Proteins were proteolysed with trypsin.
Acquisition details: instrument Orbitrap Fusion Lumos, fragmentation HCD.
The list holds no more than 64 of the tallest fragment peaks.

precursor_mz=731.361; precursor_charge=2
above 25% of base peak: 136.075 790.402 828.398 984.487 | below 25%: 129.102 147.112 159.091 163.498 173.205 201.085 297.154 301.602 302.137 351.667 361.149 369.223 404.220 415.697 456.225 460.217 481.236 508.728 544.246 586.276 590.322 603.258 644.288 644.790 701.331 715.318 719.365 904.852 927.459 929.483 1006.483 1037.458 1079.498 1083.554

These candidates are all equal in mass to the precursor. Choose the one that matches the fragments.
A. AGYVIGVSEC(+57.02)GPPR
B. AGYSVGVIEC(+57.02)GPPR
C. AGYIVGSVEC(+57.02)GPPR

Pick B, AGYSVGVIEC(+57.02)GPPR.

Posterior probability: 0.99
Explained peaks: 369.223 = y3, 586.276 = y5, 715.318 = y6, 828.398 = y7, 927.459 = y8, 984.487 = y9, 1083.554 = y10, 361.149 = b4-18, 460.217 = b5-18, 136.075 = Imm-Y